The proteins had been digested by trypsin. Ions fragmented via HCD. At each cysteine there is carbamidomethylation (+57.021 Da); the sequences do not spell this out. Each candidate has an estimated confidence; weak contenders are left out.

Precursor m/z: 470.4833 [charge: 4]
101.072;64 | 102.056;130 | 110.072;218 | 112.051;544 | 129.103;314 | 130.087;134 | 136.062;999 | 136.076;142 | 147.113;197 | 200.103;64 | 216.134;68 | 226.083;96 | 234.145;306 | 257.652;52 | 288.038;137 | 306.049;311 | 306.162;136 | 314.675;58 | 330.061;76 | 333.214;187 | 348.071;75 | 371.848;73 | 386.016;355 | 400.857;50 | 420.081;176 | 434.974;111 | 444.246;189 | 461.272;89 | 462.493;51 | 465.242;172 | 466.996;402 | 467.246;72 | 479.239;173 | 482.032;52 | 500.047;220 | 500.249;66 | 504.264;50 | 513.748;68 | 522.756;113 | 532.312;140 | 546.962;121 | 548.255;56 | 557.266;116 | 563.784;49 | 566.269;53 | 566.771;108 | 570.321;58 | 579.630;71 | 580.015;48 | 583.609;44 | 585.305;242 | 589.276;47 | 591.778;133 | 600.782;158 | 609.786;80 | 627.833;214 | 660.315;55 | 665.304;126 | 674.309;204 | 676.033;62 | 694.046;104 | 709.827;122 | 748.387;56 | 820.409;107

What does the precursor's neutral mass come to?
1877.904 Da. Working: subtract the proton mass 1.00728 from the m/z, then multiply by 4.

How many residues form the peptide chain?
It contains 16 residues.

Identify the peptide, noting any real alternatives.
IYRHSYHSSSEAQVSK
Est. probability: 0.99

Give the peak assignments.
{"y1 +K": 147.11, "y2 +S": 234.15, "y3 +V": 333.21, "y4 +Q": 461.27, "y5 +A": 532.31, "y7 +SE": 748.39, "y15(3+)": 589.28, "b4": 570.32, "b6 +SY": 820.41, "b7(2+) +H": 479.24, "b8(2+) +S": 522.76, "b9(2+) +S": 566.27, "b10(2+) +S": 609.79, "b11(2+) +E": 674.31, "b12(2+) +A": 709.83, "y1-H2O": 129.10, "y1-NH3": 130.09, "y2-H2O": 216.13, "y4-NH3": 444.25, "y5-H2O(2+)": 257.65, "b8-H2O(2+)": 513.75, "b9-H2O(2+)": 557.27, "b10-H2O(2+)": 600.78, "b11-H2O(2+)": 665.30, "Imm-Q": 101.07, "Imm-E": 102.06, "Imm-H": 110.07, "Imm-Y": 136.08}

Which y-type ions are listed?
y1, y2, y3, y4, y5, y7 and y15.

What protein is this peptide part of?
Receptor-type tyrosine-protein phosphatase R (PTPRR, Q15256), residues 61 to 76.

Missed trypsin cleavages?
1 skipped, after R3.